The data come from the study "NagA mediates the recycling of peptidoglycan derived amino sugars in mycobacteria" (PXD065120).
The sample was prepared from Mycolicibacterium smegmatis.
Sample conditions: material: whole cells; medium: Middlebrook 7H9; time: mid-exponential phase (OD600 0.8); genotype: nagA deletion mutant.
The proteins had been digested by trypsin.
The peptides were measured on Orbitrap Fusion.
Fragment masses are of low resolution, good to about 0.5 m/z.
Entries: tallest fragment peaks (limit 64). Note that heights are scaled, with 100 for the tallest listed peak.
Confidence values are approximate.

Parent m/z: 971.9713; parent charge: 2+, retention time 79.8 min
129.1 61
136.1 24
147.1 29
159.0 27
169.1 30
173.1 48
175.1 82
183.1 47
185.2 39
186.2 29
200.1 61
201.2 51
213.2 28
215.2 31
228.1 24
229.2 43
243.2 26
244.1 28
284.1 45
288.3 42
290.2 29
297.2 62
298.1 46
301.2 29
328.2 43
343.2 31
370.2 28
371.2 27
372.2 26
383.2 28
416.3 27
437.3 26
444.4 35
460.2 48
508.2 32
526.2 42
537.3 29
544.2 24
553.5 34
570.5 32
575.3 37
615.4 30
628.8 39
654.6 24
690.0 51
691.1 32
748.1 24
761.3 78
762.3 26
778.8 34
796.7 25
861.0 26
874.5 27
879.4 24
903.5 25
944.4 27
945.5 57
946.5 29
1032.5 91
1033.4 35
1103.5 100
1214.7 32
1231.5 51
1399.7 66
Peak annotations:
| m/z | ion |
|---|---|
| 1103.5 | y11 |
| 1032.5 | y10 |
| 175.1 | y1 |
| 761.3 | y7 |
| 1399.7 | y14 |
| 945.5 | y9 |
| 1231.5 | y12 |
| 460.2 | y4 |
| 229.2 | b2 |
| 328.2 | b3 |
| 526.2 | b5-H2O |
| 575.3 | y5 |
| 1033.4 | y10+i |
| 290.2 | y2 |
| 946.5 | y9+i |
| 874.5 | y8 |
| 762.3 | y7+i |
| 544.2 | b5 |
Top candidate: LDVTDPAQASALADDVADR
How sure: secure
Competing matches: none in contention
Theoretical neutral mass: 1941.9280 Da
Matched intensity: 37%
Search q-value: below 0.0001
Protein match: Short-chain dehydrogenase/reductase SDR (MSMEI_3033, I7G1A4)
Taxon: Mycolicibacterium smegmatis
Observed mass: 1941.928 Da